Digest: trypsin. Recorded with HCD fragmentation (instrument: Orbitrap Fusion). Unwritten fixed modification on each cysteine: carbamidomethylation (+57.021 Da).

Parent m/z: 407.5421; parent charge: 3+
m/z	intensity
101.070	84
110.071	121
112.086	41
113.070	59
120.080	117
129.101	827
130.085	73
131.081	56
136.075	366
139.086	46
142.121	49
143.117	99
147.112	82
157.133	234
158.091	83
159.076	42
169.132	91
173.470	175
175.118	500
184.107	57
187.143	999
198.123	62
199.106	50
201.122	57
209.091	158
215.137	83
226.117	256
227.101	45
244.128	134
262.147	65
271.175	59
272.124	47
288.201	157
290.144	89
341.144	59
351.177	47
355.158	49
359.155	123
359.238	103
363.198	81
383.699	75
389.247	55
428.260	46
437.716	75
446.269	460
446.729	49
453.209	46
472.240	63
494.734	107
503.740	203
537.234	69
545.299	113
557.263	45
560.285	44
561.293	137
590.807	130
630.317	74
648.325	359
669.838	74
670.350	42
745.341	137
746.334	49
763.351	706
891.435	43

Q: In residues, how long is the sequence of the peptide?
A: Its length is 11 residues.

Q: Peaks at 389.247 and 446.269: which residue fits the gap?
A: The separation is 57.022, consistent with glycine (G) at residue mass 57.021.

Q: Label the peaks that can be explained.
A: 175.118 -> y1 +R; 288.201 -> y2 +I; 389.247 -> y3 +T; 446.269 -> y4 +G; 561.293 -> y5 +D; 648.325 -> y6 +S; 763.351 -> y7 +D; 503.740 -> y9++ +DK; 560.285 -> y10++ +L; 215.137 -> b2 +TL; 158.091 -> y1-NH3; 271.175 -> y2-NH3; 428.260 -> y4-H2O; 630.317 -> y6-H2O; 745.341 -> y7-H2O; 437.716 -> y8-NH3++; 494.734 -> y9-H2O++; 187.143 -> a2; 131.081 -> internal-GT-CO; 159.076 -> internal-GT; 244.128 -> internal-DK; 359.155 -> internal-DKD; 472.240 -> internal-LDKD; 112.086 -> immonium R-NH3

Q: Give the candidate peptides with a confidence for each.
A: TLDKDSDGTIR
Probability correct: 99%
Other possibilities: -

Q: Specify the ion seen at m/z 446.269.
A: The annotation at m/z 446.269 is y4, which stands for the last 4 residues (GTIR), charge 1+.

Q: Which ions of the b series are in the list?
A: b2.

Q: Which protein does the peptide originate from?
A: Calpain small subunit 1-like protein (ROHU_005303, A0A498N3H6), residues 193 to 203.